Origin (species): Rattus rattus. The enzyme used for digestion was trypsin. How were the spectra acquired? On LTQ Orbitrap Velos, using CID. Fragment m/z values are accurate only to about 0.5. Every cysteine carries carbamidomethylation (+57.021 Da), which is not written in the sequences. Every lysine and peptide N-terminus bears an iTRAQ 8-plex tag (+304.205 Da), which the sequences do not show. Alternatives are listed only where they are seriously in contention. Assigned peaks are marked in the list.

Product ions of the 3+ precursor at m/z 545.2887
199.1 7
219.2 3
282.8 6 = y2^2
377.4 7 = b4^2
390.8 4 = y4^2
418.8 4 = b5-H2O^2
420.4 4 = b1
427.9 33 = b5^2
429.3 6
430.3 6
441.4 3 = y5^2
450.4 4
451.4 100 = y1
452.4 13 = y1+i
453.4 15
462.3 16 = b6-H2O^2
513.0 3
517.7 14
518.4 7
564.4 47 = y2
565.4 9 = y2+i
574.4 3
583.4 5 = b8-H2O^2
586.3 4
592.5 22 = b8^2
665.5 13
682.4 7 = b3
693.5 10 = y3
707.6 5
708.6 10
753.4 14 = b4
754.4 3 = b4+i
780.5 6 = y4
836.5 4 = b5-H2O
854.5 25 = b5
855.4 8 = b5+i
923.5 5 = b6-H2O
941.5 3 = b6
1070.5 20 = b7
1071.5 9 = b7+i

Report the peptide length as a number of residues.
Length: 9 residues.

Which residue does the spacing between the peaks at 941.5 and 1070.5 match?
Gap 129.0: glutamate (E), residue mass 129.0.

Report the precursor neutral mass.
(m/z − 1.00728) × 3 = 1632.844 Da.

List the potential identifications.
DM(+15.99)DATSELK
Probability correct: 99%

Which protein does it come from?
ER membrane protein complex subunit 5 (Mmgt1, B5DF51, Rattus norvegicus), residues 69 to 77.